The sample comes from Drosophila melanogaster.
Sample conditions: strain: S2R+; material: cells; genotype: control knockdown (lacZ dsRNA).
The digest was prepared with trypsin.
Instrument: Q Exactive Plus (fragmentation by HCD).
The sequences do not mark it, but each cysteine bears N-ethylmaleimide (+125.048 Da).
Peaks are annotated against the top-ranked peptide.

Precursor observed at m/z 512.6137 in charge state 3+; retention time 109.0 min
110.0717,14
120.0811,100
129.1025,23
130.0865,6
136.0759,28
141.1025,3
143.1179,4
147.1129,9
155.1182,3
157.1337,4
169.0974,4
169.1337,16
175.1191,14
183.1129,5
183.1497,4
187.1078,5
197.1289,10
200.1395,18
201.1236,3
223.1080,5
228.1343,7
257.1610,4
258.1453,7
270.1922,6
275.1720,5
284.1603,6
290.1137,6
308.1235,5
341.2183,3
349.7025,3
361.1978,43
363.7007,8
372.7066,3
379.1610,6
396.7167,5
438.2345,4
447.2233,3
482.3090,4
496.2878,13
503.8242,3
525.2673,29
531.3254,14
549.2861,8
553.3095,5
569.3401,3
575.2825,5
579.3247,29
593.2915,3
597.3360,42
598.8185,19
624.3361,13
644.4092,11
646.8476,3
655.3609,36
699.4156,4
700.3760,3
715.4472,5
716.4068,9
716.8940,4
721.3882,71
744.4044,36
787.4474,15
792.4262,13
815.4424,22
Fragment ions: 147.1129 = y1 | 275.1720 = y2 | 438.2345 = y3 | 525.2673 = y4 | 624.3361 = y5 | 721.3882 = y6 | 361.1978 = y6^2+ | 792.4262 = y7 | 396.7167 = y7^2+ | 270.1922 = b2 | 496.2878 = b4 | 597.3360 = b5 | 744.4044 = b6 | 372.7066 = b6^2+ | 815.4424 = b7 | 129.1025 = y1-18 | 130.0865 = y1-17 | 257.1610 = y2-18 | 258.1453 = y2-17 | 175.1191 = b3-18^2+ | 579.3247 = b5-18 | 363.7007 = b6-18^2+ | 569.3401 = a5 | 716.4068 = a6 | 787.4474 = a7 | 141.1025 = int. AP-28 | 169.0974 = int. AP | 169.1337 = int. PV-28 | 187.1078 = int. VS | 197.1289 = int. PV | 284.1603 = int. PVS | 379.1610 = int. SYQ | 447.2233 = int. PVSY | 575.2825 = int. PVSYQ | 120.0811 = F immonium | 136.0759 = Y immonium
Likeliest peptide: RLPETFAPVSYQK
Confidence: 0.99
Competing matches: nothing close
PTMs: none | Molecular formula: C71H110N18O20 | Error: +3.2 ppm | Matched intensity: 75% | Residues the ladder does not order: R1-L2, P3-E4